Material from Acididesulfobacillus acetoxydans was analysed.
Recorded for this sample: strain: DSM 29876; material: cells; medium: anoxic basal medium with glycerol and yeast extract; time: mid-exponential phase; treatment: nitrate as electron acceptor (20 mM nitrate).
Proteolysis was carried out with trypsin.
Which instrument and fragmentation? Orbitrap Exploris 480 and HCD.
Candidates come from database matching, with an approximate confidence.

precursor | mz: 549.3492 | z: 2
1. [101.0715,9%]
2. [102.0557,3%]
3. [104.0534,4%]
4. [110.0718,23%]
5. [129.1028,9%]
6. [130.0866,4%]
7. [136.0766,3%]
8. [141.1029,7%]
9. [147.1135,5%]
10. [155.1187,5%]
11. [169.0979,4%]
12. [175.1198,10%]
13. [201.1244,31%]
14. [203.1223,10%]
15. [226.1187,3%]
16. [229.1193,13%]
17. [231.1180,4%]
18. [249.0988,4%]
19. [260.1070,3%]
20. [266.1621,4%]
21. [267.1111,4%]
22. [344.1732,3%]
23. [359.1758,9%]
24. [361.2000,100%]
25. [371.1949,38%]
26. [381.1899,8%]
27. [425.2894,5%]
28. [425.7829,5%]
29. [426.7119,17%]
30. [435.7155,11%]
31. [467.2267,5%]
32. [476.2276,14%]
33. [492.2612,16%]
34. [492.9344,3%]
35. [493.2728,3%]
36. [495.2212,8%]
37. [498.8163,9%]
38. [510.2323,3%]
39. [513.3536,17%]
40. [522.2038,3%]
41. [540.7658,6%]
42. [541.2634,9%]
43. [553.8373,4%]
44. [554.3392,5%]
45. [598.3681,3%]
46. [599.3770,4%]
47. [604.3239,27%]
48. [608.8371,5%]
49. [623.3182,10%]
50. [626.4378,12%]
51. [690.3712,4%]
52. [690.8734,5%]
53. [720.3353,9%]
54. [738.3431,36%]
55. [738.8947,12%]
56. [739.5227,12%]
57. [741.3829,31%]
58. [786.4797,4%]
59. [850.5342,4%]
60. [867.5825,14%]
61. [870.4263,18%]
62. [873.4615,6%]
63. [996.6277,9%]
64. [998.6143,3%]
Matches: {"VMQILPIRK": 0.90}
Calculated monoisotopic mass: 1096.6791 Da; Precursor mass error: +4.3 ppm; Intensity explained: 17%; Bonds covered: 6 of 8; Protein: 4-hydroxybutyrate coenzyme A transferase (DEACI_1118, A0A8S0Y2A6); Position in protein: 56-64; Species: Acididesulfobacillus acetoxydans; Precursor neutral mass: 1096.684 Da; Order taken from the database: P6-R8
Ion assignments: 147.11 (y1), 513.35 (y4), 626.44 (y5), 739.52 (y6), 867.58 (y7), 998.61 (y8), 231.12 (b2), 359.18 (b3), 129.10 (y1-H2O), 130.09 (y1-NH3), 425.78 (y7-NH3++), 203.12 (a2), 101.07 (imm. Q), 104.05 (imm. M)